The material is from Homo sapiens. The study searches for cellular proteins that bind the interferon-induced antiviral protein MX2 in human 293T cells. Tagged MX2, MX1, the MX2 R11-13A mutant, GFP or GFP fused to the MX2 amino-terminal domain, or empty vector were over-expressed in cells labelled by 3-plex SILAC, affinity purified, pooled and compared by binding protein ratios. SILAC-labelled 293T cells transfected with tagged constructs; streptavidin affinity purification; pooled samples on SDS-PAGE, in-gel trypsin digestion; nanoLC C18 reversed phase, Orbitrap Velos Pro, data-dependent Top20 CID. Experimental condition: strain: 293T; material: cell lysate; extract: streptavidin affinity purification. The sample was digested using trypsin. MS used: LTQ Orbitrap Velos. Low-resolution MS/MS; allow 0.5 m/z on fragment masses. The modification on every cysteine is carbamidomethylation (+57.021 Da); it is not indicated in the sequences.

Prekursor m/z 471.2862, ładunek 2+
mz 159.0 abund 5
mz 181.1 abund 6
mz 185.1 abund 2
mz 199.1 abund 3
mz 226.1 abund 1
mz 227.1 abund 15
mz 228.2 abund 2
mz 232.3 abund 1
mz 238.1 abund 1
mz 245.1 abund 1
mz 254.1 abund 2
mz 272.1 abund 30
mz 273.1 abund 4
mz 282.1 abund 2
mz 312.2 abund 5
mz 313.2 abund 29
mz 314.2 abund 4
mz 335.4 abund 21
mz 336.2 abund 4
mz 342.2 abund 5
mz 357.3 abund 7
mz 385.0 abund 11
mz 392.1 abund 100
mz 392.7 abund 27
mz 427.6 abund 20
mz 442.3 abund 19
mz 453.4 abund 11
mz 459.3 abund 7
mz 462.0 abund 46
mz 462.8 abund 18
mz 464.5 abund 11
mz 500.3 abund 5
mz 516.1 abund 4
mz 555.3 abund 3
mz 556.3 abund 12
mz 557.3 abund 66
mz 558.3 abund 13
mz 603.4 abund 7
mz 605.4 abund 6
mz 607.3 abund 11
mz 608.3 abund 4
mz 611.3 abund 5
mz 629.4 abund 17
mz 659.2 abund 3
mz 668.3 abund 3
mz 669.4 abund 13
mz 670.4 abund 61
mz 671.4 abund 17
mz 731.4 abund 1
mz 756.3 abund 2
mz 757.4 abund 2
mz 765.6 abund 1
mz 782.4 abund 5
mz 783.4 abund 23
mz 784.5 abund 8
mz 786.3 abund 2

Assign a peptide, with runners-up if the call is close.
SALLDEK[+4.0251]R[+6.0201]
Confidence: 0.99

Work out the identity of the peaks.
159.0 [b2] | 181.1 [y1] | 254.1 [b3-H2O] | 272.1 [b3] | 313.2 [y2] | 392.1 [y6++] | 442.3 [y3] | 462.0 [p-H2O++] | 500.3 [b5] | 557.3 [y4] | 558.3 [y4 isotope] | 611.3 [b6-H2O] | 629.4 [b6] | 670.4 [y5] | 671.4 [y5 isotope] | 783.4 [y6] | 784.5 [y6 isotope]